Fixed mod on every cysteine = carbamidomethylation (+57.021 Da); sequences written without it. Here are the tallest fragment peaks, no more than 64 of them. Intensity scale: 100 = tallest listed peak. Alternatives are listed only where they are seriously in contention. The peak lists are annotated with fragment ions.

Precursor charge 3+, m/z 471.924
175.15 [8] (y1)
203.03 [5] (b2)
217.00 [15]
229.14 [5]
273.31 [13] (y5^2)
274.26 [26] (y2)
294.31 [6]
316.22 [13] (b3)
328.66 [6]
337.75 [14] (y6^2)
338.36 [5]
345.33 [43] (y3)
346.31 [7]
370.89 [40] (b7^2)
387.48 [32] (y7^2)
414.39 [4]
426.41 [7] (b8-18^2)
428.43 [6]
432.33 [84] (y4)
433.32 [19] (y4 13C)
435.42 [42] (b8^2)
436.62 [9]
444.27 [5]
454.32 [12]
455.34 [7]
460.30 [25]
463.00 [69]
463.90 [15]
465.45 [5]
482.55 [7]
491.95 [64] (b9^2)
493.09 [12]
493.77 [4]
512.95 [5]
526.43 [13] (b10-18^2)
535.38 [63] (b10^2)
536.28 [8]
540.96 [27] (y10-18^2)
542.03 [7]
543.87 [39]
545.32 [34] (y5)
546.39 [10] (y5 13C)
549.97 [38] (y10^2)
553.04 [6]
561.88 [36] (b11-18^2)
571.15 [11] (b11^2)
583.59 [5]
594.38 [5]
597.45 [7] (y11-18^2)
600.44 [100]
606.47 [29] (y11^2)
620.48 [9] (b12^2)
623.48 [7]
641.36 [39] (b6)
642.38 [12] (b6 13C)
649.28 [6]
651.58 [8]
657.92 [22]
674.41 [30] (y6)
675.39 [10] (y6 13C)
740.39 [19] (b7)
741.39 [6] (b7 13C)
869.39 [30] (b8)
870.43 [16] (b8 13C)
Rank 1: SDLPEVVELSAVR (prob. 99%)
Formula: C61H104N16O22
Theoretical neutral mass: 1412.7511 Da
Intensity explained: 66%
Bond coverage: 9 of 12
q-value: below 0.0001
Neutral mass: 1412.750 Da

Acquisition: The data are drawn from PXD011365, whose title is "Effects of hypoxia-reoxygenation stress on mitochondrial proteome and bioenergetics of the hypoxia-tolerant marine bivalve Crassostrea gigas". The sample was sourced from Magallana gigas. Recorded for this sample: material: gill mitochondria; extract: phosphoprotein-enriched mitochondrial proteins. enzyme=trypsin. Expect fragment mass errors of up to 0.5 m/z.